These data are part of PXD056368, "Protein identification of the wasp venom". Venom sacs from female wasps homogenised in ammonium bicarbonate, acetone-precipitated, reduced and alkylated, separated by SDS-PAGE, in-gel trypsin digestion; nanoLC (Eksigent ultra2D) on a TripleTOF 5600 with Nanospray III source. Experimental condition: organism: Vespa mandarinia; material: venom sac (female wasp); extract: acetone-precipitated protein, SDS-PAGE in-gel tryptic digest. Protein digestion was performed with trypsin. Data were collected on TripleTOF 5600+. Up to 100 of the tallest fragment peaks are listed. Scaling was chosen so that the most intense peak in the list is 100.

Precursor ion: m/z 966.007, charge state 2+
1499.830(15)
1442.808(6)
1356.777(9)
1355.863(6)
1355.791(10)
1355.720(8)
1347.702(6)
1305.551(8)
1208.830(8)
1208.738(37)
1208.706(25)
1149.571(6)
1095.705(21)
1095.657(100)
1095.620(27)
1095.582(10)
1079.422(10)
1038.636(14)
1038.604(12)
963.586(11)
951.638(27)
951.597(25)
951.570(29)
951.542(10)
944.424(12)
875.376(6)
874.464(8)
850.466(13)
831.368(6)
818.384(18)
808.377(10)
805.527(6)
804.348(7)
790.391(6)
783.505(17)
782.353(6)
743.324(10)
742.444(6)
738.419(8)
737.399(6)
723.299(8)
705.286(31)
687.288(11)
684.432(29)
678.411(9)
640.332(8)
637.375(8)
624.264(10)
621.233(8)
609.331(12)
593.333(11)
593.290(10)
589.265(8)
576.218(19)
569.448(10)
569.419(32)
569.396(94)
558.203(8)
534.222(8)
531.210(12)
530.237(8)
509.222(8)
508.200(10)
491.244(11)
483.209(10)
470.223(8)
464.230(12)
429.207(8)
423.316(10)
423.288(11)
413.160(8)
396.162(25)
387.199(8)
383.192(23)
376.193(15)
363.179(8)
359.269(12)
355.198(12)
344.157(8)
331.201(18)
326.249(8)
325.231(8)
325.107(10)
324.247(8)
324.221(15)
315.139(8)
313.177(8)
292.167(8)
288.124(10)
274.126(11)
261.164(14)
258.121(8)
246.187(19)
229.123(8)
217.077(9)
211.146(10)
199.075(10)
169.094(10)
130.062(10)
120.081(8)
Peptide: GSSEAGSFIGSPAVDPLIVK
Match confidence: almost certain, 99%
Runners-up: none close
PTMs: none | Chemical formula: C86H139N21O29 | Calculated monoisotopic mass: 1930.0048 Da | Share of listed intensity explained: 38% | Bond coverage: 12 of 19 | Measured neutral mass: 1929.999 Da
Peak annotations:
- y3, 359.269
- y5, 569.396
- y6, 684.432
- y7, 783.505
- y9, 951.597
- y10, 1038.604
- y11, 1095.657
- y12, 1208.738
- y13, 1355.791
- y13++, 678.411
- y14, 1442.808
- y15, 1499.830
- y17++, 850.466
- b7, 576.218
- b8, 723.299
- b8-H2O, 705.286
- b9-H2O, 818.384
- b10-H2O, 875.376
- int(IGSP), 355.198
- int(PAVD), 383.192
- int(PAVDPL), 593.333
- F immonium, 120.081